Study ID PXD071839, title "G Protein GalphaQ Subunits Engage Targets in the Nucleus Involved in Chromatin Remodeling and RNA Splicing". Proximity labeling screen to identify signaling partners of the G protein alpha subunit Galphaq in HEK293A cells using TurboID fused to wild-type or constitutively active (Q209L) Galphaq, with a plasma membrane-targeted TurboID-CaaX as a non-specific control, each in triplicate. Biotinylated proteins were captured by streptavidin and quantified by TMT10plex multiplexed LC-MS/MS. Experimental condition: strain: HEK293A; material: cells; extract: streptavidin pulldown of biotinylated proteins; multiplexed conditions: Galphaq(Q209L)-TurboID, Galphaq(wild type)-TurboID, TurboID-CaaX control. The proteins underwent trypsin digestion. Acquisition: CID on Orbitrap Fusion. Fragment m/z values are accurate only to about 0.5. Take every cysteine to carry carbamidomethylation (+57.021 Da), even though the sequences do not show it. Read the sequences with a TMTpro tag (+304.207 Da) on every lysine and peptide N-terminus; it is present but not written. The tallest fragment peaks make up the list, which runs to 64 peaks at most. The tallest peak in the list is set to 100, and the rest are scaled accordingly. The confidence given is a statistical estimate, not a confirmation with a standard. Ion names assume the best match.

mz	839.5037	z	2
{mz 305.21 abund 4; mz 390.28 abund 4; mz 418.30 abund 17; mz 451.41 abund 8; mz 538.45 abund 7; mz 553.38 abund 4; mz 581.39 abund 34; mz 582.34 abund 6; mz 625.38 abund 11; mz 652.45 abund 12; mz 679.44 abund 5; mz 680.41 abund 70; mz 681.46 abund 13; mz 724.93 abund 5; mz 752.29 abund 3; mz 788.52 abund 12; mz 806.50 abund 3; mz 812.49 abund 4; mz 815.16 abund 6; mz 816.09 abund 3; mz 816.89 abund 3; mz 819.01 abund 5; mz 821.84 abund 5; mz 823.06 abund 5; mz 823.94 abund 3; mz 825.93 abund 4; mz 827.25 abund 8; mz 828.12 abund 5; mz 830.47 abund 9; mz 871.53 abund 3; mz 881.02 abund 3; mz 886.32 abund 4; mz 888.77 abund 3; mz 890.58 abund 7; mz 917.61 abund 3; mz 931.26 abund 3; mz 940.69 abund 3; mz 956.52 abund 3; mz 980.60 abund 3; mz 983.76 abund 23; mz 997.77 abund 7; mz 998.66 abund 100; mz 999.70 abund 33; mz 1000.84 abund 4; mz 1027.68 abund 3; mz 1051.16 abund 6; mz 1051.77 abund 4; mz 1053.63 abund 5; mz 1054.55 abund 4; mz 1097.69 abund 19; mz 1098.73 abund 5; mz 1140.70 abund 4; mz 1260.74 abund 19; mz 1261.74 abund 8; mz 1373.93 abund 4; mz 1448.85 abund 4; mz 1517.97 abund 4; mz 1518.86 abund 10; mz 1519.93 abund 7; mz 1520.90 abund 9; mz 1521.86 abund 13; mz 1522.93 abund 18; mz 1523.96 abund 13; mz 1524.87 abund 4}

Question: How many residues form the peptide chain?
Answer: 9 residues in total.

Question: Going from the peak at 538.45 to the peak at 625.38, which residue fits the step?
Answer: For a gap of 86.93, the match is serine (S), with residue mass 87.03.

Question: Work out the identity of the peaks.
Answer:
538.45 y2 +SK
625.38 y3 +S
788.52 y4 +Y
998.66 y6 +PL
1097.69 y7 +V
1260.74 y8 +Y
418.30 b1 +L
581.39 b2 +Y
680.41 b3 +V
890.58 b5 +PL
1053.63 b6 +Y
1140.70 b7 +S
980.60 y6-H2O
390.28 a1
553.38 a2
652.45 a3
830.47 p-H2O(2+)
582.34 b2 13C
681.46 b3 13C
999.70 y6 13C
1054.55 b6 13C
1098.73 y7 13C
1261.74 y8 13C

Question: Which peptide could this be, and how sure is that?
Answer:
  LYVPLYSSK, probability 99%